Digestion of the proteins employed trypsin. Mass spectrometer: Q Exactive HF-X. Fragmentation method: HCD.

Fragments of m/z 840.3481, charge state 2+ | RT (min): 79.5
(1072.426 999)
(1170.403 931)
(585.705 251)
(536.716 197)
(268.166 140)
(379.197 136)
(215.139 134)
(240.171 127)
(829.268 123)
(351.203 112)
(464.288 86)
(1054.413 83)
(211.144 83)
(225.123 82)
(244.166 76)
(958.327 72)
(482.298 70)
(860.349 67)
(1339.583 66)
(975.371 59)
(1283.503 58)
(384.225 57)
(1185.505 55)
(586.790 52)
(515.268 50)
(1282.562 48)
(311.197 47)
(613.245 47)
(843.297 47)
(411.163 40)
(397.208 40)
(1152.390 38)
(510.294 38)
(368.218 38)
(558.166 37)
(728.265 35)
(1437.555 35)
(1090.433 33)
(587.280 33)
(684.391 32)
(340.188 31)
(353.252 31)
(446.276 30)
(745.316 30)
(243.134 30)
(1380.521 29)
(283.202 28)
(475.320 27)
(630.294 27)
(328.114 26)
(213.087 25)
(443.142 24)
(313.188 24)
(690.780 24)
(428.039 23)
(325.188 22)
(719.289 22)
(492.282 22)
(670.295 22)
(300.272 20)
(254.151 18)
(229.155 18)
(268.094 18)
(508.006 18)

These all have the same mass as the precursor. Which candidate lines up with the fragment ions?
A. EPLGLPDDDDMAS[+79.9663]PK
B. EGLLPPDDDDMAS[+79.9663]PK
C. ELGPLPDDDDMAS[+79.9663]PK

Candidate C. Matches among the b and y ions: 12 for A, 11 for B and 16 for C.

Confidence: near certain, 99%
Peaks accounted for: 211.144 (internal PL), 213.087 (internal PD), 215.139 (a2), 225.123 (b2-H2O), 243.134 (b2), 244.166 (y2), 268.166 (internal LGP), 313.188 (y3-H3PO4), 328.114 (internal PDD), 379.197 (b4-H2O), 384.225 (y4-H3PO4), 397.208 (b4), 411.163 (y3), 443.142 (internal PDDD), 482.298 (a5), 492.282 (b5-H2O), 510.294 (b5), 515.268 (y5-H3PO4), 536.716 (y10-H3PO4²⁺), 558.166 (internal PDDDD), 585.705 (y10²⁺), 613.245 (y5), 630.294 (y6-H3PO4), 670.295 (y13-H3PO4²⁺), 690.780 (y12²⁺), 719.289 (y13²⁺), 728.265 (y6), 745.316 (y7-H3PO4), 843.297 (y7), 860.349 (y8-H3PO4), 958.327 (y8), 975.371 (y9-H3PO4), 1072.426 (y10-H3PO4), 1152.390 (y10-H2O), 1170.403 (y10), 1185.505 (y11-H3PO4), 1282.562 (y12-H3PO4), 1283.503 (y11), 1339.583 (y13-H3PO4), 1380.521 (y12), 1437.555 (y13)